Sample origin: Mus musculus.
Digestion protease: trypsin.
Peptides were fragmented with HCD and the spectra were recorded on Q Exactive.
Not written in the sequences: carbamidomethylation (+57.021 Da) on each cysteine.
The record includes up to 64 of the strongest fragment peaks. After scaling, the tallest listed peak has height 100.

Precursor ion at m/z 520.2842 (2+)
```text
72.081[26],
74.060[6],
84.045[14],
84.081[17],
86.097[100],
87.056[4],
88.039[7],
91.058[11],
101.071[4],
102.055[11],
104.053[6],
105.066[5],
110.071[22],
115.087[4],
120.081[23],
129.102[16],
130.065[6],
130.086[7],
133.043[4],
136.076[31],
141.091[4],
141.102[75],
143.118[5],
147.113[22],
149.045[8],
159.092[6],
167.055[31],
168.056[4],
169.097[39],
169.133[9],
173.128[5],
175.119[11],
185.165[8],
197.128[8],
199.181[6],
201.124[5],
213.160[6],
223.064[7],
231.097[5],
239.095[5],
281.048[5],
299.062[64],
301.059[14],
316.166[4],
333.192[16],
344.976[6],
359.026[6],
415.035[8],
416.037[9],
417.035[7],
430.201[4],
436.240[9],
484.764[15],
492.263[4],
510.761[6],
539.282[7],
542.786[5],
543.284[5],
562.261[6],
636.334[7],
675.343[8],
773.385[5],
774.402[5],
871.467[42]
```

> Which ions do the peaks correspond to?
- 72.081: imm V
- 84.081: imm K-NH3
- 86.097: imm L/I
- 87.056: imm N
- 88.039: imm D
- 129.102: y1-H2O
- 130.086: y1-NH3
- 141.102: a2
- 147.113: y1
- 159.092: imm W
- 169.097: b2
- 169.133: internal-PV-CO
- 185.165: internal-VL-CO
- 197.128: internal-PV
- 213.160: internal-VL
- 316.166: y2-NH3
- 333.192: y2
- 436.240: y7 2+
- 484.764: y8 2+
- 539.282: internal-PVLND
- 562.261: y4
- 636.334: internal-PPVLND
- 675.343: y5
- 871.467: y7

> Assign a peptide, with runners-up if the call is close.
APPVLNDWK
Chance of being right: 0.99